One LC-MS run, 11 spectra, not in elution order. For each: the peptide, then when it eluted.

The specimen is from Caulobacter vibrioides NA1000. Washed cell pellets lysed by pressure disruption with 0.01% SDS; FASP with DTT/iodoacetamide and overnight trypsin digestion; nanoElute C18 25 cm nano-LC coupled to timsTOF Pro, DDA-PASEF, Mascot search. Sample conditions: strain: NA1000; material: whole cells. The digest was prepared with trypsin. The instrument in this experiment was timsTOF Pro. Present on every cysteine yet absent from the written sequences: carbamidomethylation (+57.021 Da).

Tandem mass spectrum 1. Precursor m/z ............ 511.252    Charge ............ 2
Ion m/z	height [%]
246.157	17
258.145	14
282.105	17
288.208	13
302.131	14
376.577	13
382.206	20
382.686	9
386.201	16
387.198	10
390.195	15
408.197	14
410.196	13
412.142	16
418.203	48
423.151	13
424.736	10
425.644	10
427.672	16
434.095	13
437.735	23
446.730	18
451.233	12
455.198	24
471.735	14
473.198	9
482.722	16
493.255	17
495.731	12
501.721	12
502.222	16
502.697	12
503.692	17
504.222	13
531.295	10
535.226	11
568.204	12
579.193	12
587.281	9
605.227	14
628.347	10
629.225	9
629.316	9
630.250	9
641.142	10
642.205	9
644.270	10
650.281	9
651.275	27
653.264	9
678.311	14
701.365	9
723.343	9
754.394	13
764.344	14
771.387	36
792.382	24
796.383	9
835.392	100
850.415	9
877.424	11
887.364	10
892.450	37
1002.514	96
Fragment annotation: {"258.145": "b3", "382.686": "y6++", "386.201": "y7-CH4SO++", "390.195": "y3", "418.203": "y7++", "587.281": "y5-CH4SO", "651.275": "y5", "835.392": "y7"}
Peptide call: SVALM[+15.9949]NDQK (90%)
Eluted at 15.7 min

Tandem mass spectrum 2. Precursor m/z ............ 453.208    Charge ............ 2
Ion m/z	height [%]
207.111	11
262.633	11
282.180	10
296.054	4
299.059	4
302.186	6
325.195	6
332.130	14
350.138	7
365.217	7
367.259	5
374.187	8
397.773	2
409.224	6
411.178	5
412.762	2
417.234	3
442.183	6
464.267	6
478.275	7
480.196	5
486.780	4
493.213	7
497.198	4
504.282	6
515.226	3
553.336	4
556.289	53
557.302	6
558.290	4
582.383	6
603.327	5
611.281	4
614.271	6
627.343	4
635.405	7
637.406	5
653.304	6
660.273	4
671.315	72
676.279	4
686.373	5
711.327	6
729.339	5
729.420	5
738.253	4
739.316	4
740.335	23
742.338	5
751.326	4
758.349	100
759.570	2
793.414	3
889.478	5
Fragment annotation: {"207.111": "a2", "332.130": "b3-H2O", "350.138": "b3", "409.224": "y3", "497.198": "b4", "556.289": "y4", "653.304": "y5-H2O", "671.315": "y5", "740.335": "y6-H2O", "758.349": "y6"}
Peptide call: FSDFFSR (90%)
Eluted at 34.8 min

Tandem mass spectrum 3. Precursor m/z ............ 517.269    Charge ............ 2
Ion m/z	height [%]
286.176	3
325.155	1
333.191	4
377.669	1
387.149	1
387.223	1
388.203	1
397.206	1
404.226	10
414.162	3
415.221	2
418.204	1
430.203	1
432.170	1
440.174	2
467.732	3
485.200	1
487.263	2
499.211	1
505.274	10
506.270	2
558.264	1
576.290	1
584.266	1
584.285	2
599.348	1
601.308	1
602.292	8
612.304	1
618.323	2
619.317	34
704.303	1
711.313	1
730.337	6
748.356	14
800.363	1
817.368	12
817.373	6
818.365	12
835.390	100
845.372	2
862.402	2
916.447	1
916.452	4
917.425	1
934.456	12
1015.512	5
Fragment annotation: {"286.176": "b3", "333.191": "y3", "387.223": "a4", "397.206": "b4-H2O", "404.226": "y4", "415.221": "b4", "418.204": "y8++", "432.170": "int. SENT", "467.732": "y9++", "487.263": "y5-H2O", "505.274": "y5", "601.308": "y6-H2O", "602.292": "y6-NH3", "612.304": "b6-H2O", "619.317": "y6", "730.337": "y7-H2O", "748.356": "y7", "817.373": "y8-H2O", "818.365": "y8-NH3", "835.390": "y8", "916.447": "y9-H2O", "917.425": "y9-NH3", "934.456": "y9"}
Peptide call: VVSENTATGR (99%)
Eluted at 13.2 min

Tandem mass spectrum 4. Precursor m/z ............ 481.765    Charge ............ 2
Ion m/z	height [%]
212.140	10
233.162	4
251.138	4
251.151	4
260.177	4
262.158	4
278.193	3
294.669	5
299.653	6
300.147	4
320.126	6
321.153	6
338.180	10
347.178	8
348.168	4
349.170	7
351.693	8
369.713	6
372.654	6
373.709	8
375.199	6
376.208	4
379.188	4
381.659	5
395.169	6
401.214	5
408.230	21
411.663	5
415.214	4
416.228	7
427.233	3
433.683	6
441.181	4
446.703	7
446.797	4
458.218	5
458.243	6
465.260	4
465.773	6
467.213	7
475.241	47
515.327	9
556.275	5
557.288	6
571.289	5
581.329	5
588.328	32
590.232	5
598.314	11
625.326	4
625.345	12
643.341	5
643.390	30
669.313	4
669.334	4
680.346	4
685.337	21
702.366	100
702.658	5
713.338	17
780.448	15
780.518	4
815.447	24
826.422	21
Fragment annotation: {"233.162": "a2", "251.151": "int. LH", "294.669": "y4++", "321.153": "y2-NH3", "338.180": "y2", "351.693": "y5++", "375.199": "b3", "408.230": "y6++", "458.218": "y3-NH3", "475.241": "y3", "571.289": "y4-NH3", "588.328": "y4", "625.345": "b5", "685.337": "y5-NH3", "702.366": "y5", "815.447": "y6"}
Peptide call: FLNLHYR (99%)
Eluted at 29.2 min

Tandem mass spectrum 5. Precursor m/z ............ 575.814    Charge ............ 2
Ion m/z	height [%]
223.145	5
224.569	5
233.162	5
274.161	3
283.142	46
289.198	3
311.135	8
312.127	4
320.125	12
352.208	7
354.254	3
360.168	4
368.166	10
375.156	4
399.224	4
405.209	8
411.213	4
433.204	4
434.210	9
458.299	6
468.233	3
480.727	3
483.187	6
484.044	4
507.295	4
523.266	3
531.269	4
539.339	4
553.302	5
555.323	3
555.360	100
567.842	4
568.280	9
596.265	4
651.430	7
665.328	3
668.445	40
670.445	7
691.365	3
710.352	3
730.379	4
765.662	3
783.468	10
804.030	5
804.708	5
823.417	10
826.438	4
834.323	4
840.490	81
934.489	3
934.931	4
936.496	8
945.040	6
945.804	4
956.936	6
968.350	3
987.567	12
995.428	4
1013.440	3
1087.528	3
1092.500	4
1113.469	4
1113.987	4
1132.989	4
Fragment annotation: {"283.142": "a2", "311.135": "b2", "320.125": "int. FGD", "368.166": "b3", "433.204": "int. FGDL", "483.187": "b4", "555.360": "y5", "596.265": "b5", "651.430": "y6-NH3", "668.445": "y6", "783.468": "y7", "840.490": "y8", "987.567": "y9"}
Peptide call: YFGDLPGLIR (99%)
Eluted at 41.2 min

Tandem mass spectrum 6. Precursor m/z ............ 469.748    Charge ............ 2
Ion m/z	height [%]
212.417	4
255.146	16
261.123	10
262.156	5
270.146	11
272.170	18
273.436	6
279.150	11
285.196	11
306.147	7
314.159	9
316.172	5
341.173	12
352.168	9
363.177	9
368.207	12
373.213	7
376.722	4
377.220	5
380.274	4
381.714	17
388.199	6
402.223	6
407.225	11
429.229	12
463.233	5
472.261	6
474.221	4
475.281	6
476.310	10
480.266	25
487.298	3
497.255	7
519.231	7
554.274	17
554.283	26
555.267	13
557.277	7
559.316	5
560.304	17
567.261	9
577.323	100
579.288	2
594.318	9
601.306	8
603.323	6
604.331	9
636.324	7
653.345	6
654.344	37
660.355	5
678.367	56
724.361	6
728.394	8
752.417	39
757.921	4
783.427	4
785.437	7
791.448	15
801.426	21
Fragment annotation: {"255.146": "y2-NH3", "261.123": "b2", "270.146": "int. TPA", "272.170": "y2", "463.233": "y4-NH3", "480.266": "y4", "577.323": "y5", "603.323": "b6-CH4SO", "660.355": "y6-H2O", "678.367": "y6", "791.448": "y7"}
Peptide call: M[+15.9949]LTPAHPR (99%)
Further peaks fit a co-eluting peptide: AIVVGHGQR, charge 2, m/z 468.77; its peaks: y4 497.255, y5 554.274, y6 653.345, y7 752.417
Eluted at 14.0 min

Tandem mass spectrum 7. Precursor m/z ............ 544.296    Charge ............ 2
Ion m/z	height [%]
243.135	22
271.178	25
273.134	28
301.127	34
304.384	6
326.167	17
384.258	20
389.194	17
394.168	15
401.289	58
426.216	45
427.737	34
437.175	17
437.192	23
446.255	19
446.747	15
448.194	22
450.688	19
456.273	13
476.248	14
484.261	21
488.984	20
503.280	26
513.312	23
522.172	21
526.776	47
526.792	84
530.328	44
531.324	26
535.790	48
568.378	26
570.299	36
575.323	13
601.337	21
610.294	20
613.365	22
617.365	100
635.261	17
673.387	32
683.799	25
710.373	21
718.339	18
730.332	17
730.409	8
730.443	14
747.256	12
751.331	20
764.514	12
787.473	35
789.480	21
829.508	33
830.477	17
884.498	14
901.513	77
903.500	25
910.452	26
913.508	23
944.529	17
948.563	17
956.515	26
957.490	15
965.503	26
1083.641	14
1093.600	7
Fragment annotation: {"271.178": "y2-NH3", "273.134": "a2", "301.127": "b2", "384.258": "y3-NH3", "401.289": "y3", "513.312": "y4-NH3", "530.328": "y4", "535.790": "prec-NH3++", "617.365": "y5", "730.443": "y6", "787.473": "y7", "884.498": "y8-NH3", "901.513": "y8"}
Peptide call: WNGLSELLR (99%)
Eluted at 40.8 min

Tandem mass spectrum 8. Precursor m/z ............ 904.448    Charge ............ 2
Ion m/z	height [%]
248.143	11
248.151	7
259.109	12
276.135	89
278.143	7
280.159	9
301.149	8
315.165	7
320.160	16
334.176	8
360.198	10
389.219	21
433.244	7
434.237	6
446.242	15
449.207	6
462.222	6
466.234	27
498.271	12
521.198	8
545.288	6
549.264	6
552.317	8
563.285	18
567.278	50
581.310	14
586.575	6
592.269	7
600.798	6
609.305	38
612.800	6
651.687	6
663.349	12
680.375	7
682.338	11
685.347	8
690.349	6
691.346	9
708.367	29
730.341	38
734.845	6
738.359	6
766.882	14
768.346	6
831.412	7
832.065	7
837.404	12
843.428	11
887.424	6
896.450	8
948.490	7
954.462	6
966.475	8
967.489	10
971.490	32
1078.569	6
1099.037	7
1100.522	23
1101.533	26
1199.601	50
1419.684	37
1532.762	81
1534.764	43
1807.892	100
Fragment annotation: {"248.143": "a2", "259.109": "b2-NH3", "276.135": "b2", "301.149": "y3-H2O", "320.160": "int. GYV", "334.176": "int. LGY", "389.219": "b3", "433.244": "int. LGYV", "446.242": "b4", "449.207": "y4-NH3", "466.234": "y4", "549.264": "y5-H2O", "567.278": "y5", "581.310": "a5", "592.269": "b5-NH3", "609.305": "b5", "680.375": "a6", "690.349": "b6-H2O", "691.346": "b6-NH3", "708.367": "b6", "730.341": "y6", "766.882": "y13++", "837.404": "b7", "843.428": "y7", "954.462": "y8-NH3", "971.490": "y8", "1078.569": "b9", "1100.522": "y9", "1101.533": "y9 13C", "1199.601": "y10", "1419.684": "y12", "1532.762": "y13", "1807.892": "prec"}
Peptide call: FQLGYVEQLYTFGDK (99%)
Eluted at 44.5 min

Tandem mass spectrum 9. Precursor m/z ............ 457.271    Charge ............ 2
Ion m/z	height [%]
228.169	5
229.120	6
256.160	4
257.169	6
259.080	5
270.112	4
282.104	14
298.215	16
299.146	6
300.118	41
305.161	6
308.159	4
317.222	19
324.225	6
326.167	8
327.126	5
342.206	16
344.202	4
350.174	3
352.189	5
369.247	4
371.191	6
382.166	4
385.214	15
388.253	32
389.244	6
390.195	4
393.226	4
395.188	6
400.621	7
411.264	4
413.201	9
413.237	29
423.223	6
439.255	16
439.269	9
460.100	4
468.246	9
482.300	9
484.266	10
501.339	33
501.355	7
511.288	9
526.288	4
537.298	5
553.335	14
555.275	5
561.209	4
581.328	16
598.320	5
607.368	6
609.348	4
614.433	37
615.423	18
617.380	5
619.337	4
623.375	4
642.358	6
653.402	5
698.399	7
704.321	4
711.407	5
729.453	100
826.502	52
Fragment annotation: {"228.169": "y2-H2O", "229.120": "int. DL", "282.104": "b3-H2O", "300.118": "b3", "317.222": "y3", "369.247": "int. LLAA", "388.253": "y4", "395.188": "b4-H2O", "413.201": "b4", "413.237": "int. DLLA", "439.255": "int. PDLL", "501.339": "y5", "526.288": "b5", "581.328": "int. PDLLAA", "614.433": "y6", "729.453": "y7", "826.502": "y8"}
Peptide call: SPDLLAAVK (99%)
Eluted at 34.9 min

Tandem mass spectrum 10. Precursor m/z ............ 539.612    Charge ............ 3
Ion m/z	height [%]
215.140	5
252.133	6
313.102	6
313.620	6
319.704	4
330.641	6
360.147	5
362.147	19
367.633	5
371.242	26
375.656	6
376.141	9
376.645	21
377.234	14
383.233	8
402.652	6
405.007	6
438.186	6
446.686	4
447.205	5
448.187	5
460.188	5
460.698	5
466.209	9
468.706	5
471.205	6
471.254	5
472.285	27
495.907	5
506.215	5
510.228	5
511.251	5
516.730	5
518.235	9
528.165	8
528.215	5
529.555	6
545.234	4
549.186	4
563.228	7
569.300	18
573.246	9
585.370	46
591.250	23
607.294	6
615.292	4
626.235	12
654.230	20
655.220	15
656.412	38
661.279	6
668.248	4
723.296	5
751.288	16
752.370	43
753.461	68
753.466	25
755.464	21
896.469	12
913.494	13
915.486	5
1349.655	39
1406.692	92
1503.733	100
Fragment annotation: {"215.140": "int. LT", "252.133": "int. PGP", "319.704": "y6-H2O++", "371.242": "y3", "377.234": "y7++", "472.285": "y4", "516.730": "b10++", "569.300": "y10++", "585.370": "y5", "591.250": "int. PGPDSH", "656.412": "y6", "752.370": "y14++", "753.461": "y7", "896.469": "y8-NH3", "913.494": "y8", "1349.655": "y12", "1406.692": "y13", "1503.733": "y14"}
Peptide call: LPGPDSHCPALTPVR (99%)
Eluted at 28.7 min

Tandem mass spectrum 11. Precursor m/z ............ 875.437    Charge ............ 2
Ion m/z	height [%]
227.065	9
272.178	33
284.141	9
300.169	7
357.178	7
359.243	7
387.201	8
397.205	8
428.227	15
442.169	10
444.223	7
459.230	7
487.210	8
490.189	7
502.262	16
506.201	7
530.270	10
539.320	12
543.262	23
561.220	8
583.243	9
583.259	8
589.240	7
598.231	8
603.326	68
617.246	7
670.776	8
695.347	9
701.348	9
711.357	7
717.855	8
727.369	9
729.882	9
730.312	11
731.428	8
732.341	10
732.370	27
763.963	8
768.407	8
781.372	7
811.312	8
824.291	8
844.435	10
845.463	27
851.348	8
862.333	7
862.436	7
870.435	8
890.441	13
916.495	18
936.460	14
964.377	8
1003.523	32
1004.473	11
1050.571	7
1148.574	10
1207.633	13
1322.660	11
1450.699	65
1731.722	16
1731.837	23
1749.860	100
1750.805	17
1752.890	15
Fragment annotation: {"272.178": "a2", "300.169": "b2", "357.178": "int. IQD", "359.243": "y3", "428.227": "b3", "502.262": "y9++", "543.262": "b4", "583.259": "b5-NH3", "603.326": "y5", "730.312": "b6-NH3", "732.370": "y6", "845.463": "y7", "916.495": "y8", "1003.523": "y9", "1207.633": "y11", "1322.660": "y12", "1450.699": "y13", "1749.860": "prec"}
Peptide call: WIQDGFSALEPM[+15.9949]IAR (99%)
Eluted at 41.7 min